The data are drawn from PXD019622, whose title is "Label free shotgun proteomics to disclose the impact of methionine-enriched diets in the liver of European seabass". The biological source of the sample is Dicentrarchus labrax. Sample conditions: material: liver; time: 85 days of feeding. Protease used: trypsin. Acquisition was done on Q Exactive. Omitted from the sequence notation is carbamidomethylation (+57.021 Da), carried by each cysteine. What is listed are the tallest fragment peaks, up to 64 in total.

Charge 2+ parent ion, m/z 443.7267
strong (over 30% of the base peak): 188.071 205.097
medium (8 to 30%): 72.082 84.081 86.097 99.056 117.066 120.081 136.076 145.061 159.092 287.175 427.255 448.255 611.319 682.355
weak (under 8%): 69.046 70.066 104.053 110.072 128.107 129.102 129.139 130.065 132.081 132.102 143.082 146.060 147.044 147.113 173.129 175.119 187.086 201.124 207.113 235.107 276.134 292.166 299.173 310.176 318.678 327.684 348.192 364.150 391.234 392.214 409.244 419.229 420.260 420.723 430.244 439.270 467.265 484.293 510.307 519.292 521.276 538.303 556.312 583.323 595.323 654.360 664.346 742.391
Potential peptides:
  QFGYFPK 0.35
  QFYGFPK 0.05
Fragment assignments under the best match: 147.113 y1, 391.234 y3, 611.319 y5, 276.134 b2, 129.102 y1-H2O, 70.066 immonium P, 84.081 immonium K-NH3, 120.081 immonium F, 136.076 immonium Y